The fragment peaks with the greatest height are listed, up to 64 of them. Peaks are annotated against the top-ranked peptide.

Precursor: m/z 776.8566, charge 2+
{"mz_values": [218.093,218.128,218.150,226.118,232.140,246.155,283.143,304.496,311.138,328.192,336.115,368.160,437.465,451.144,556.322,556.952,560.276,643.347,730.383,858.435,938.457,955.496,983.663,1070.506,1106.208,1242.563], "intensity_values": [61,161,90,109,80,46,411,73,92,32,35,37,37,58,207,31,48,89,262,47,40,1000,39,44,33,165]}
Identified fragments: y2 (232.140), y5 (556.322), y6 (643.347), y7 (730.383), y8 (858.435), y9 (955.496), y10 (1070.506), y12 (1242.563), b2 (311.138), b3 (368.160), y3-NH3 (328.192), y9-NH3 (938.457), a2 (283.143), int. PQ (226.118), int. YGDD (451.144)
Possible peptides:
* FYGDDPQSSPNLGR (prob. 99%)
PTMs: none | Elemental formula: C67H97N19O24 | Error: +2.1 ppm | Share of listed intensity explained: 80% | Protein's organism: Homo sapiens | Stretches of unproven order: F1-Y2, P10-L12, G13-R14

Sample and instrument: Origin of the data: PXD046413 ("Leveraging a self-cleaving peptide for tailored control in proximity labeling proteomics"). Source species: Homo sapiens. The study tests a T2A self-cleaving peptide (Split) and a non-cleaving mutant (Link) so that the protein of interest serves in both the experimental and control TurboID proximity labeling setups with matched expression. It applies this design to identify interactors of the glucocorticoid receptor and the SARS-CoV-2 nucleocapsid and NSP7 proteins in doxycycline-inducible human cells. The sample: material: cells; extract: streptavidin pull-down of biotinylated proteins. Digestion of the proteins employed trypsin. Spectra from Q Exactive HF. Multiply charged fragments may be listed at their singly charged m/z, since the data were charge-deconvoluted.